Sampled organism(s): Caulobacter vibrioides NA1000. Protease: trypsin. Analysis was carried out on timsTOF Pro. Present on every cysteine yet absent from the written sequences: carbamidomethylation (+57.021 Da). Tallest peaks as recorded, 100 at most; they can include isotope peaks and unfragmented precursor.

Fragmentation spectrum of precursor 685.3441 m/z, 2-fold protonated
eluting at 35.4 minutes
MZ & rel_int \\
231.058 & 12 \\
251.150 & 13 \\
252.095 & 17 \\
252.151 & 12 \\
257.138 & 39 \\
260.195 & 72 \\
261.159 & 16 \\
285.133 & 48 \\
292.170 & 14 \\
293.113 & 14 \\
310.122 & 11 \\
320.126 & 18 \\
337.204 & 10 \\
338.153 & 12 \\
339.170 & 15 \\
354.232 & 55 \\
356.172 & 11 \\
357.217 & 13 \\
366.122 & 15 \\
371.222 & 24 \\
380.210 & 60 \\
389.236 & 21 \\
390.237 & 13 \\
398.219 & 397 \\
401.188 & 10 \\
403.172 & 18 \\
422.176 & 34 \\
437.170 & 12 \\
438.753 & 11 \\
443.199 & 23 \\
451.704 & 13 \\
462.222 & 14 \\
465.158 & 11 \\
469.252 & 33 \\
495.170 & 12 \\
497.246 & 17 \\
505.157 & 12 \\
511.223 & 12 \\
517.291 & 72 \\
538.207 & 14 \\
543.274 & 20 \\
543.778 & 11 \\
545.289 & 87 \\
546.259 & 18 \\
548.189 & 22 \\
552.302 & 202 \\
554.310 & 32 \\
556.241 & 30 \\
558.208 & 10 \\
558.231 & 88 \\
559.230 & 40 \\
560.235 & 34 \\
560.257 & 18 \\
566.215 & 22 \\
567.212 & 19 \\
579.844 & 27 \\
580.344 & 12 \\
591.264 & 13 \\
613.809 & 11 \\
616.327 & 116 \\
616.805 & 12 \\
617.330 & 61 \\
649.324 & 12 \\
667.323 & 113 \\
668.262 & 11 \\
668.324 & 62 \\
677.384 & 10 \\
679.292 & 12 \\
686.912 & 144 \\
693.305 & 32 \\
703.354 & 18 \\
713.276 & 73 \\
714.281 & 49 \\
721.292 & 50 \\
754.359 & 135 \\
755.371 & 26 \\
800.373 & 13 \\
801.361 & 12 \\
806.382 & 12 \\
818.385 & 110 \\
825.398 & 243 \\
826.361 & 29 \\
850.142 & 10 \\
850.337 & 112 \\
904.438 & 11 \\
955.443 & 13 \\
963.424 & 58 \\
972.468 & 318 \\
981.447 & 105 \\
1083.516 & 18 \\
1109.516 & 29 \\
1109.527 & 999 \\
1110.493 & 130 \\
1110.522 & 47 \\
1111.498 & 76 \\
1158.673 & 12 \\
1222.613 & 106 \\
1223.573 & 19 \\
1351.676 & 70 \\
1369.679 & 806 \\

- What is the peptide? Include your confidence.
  {"FLHFASDYEIK": "99%"}

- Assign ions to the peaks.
  251.150 (int LH), 257.138 (int HF-CO), 260.195 (y2), 261.159 (b2), 285.133 (int HF), 293.113 (int YE), 356.172 (int HFA), 380.210 (b3-H2O), 389.236 (y3), 398.219 (b3), 437.170 (int ASDY), 469.252 (int LHFA), 495.170 (int SDYE), 517.291 (a4), 545.289 (b4), 546.259 (y9-H2O^2+), 552.302 (y4), 616.327 (b5), 617.330 (b5 isotope), 649.324 (y5-H2O), 667.323 (y5), 668.324 (y5 isotope), 703.354 (b6), 754.359 (y6), 800.373 (b7-H2O), 818.385 (b7), 825.398 (y7), 955.443 (y8-NH3), 963.424 (b8-H2O), 972.468 (y8), 981.447 (b8), 1109.527 (y9), 1110.493 (b9), 1110.522 (y9 isotope), 1111.498 (b9 isotope), 1222.613 (y10), 1223.573 (b10), 1369.679 (prec)

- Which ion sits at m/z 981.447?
  The ion observed at m/z 981.447 is b8. It represents the first 8 residues (FLHFASDY), charge 1+.